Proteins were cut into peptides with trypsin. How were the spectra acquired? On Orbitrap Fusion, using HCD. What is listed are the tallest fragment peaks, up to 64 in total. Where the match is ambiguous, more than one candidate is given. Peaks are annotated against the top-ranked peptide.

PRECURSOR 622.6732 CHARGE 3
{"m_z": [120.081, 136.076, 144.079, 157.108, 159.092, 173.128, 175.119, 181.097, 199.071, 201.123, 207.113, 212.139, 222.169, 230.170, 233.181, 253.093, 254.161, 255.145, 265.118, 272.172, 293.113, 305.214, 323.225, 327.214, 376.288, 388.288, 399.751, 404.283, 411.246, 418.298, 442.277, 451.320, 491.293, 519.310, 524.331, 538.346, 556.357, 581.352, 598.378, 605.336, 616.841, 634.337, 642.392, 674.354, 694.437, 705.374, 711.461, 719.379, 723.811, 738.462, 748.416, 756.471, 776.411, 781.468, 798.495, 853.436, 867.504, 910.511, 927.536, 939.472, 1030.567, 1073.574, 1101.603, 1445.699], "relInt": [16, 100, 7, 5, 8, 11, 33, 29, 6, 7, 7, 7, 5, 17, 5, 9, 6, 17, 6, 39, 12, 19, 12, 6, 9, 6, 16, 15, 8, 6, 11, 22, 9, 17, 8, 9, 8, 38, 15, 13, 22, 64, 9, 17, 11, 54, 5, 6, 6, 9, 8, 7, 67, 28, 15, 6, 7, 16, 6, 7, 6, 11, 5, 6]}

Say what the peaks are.
y(1) +R at 175.119 | y(2) +P at 272.172 | y(5) +GLR at 598.378 | y(6) +L at 711.461 | y(7) +S at 798.495 | y(7)++ at 399.751 | y(8) +E at 927.536 | y(11)++ +AAY at 616.841 | y(12)++ +D at 674.354 | b(1) +[TMTpro]-V at 404.283 | b(2) +D at 519.310 | b(3) +D at 634.337 | b(4) +A at 705.374 | b(5) +A at 776.411 | b(6) +Y at 939.472 | y(1)-H2O at 157.108 | y(2)-H2O at 254.161 | y(2)-NH3 at 255.145 | y(3)-NH3 at 411.246 | y(4)-NH3 at 524.331 | y(5)-NH3 at 581.352 | y(6)-NH3 at 694.437 | y(7)-NH3 at 781.468 | y(8)-NH3 at 910.511 | y(9)-NH3 at 1073.574 | y(13)-NH3 at 1445.699 | a(1) at 376.288 | a(5) at 748.416 | internal-SL-CO at 173.128 | internal-SL at 201.123 | internal-YE-CO at 265.118 | internal-YE at 293.113 | internal-GLR at 327.214 | immonium Y at 136.076 | whole tag at 305.214

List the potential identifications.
{"[TMTpro]-VDDAAYESLGLRPR": "99%"}

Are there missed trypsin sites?
None.

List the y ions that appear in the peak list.
y1, y2, y5, y6, y7, y8, y11 and y12.